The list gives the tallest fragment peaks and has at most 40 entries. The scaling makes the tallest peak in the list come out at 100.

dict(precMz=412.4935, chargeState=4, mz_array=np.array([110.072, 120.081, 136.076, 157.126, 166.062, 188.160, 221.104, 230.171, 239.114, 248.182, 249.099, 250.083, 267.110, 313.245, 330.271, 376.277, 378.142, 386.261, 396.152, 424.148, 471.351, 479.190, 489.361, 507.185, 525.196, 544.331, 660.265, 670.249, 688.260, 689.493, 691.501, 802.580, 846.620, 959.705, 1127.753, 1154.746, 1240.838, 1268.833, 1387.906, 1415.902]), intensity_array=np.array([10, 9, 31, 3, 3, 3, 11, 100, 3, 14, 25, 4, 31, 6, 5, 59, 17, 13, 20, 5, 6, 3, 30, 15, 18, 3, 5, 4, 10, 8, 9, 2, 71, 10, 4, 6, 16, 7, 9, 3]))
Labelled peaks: 376.277 y1 +K[TMT6plex] | 489.361 y2 +L | 846.620 y3 +K[TMT6plex] | 959.705 y4 +L | 267.110 b2 +EH | 396.152 b3 +E | 525.196 b4 +E | 688.260 b5 +Y | 471.351 y2-H2O | 249.099 b2-H2O | 378.142 b3-H2O | 507.185 b4-H2O | 670.249 b5-H2O | 239.114 a2 | 660.265 a5 | 110.072 immonium H | 136.076 immonium Y | 230.171 whole tag
Possible sequences:
1. EHEEYLK[TMT6plex]LK[TMT6plex] 99%
PTMs: a TMT 6/10/11-plex tag on K7 and a TMT 6/10/11-plex tag on K9
Elemental formula: C70[13C]8H125N15[15N]2O21
Calculated mass: 1645.9445 Da
Share of listed intensity explained: 76%
Bonds covered: 7 of 8
Protein's organism: Homo sapiens
Neutral mass: 1645.945 Da

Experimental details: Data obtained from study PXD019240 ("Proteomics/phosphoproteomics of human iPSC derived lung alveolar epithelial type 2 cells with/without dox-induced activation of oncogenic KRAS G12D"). Source species: Homo sapiens. The sample: strain: iPSC line with NKX2-1 GFP and SFTPC tdTomato reporters; material: iPSC-derived alveolar epithelial type 2 cells; genotype: doxycycline-inducible KRAS G12D in AAVS1; extract: whole proteome; tmt mix: doxycycline vs vehicle. The sample was digested using trypsin. Acquired on Q Exactive HF-X. The peak lists were processed by MaxQuant, which moves fragments of known charge to their 1+ m/z.